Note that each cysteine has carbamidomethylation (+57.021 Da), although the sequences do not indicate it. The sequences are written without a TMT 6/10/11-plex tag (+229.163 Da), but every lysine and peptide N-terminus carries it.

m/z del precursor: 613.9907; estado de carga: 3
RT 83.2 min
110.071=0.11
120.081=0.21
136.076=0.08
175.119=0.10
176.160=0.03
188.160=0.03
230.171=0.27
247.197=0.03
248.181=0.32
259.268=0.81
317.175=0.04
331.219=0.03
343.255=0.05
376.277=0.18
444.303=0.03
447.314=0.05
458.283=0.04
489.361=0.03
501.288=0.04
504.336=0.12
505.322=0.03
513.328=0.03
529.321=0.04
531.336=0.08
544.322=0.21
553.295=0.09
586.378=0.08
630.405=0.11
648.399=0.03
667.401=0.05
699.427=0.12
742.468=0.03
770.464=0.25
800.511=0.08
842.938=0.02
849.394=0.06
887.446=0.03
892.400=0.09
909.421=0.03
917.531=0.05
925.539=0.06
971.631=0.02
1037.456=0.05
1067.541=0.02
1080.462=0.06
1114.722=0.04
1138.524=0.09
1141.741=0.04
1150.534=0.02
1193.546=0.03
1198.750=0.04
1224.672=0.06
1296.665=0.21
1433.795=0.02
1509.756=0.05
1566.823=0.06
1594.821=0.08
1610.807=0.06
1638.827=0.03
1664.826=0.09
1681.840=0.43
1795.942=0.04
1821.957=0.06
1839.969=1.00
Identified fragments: y1 175.119, tag ion 230.171, b1 331.219, b2 444.303, b3-H2O 513.328, b3 531.336, y5 544.322, b4 630.405, b6 800.511, y8-NH3 892.400, y8 909.421, y10-NH3 1080.462, y11-NH3 1193.546, b10 1296.665, y14 1509.756, a13 1566.823, b13 1594.821, precursor 1839.969
Proposed sequence: TISVIGMPMDLGQAR + a sodium ion in place of a proton (+21.982 Da) (site open)
Probability: 0.90
Close rivals: none in contention
Source protein: Arginase (rocF, P39138); Protein positions: 4-18; Taxon: Bacillus subtilis; Observed mass: 1838.950 Da

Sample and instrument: Taxon: Bacillus subtilis PY79. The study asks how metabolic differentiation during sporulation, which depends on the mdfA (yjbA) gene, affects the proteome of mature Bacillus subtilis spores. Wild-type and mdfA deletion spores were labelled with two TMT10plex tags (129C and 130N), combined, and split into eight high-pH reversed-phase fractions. Digestion of the proteins employed trypsin. Which instrument? Orbitrap Fusion.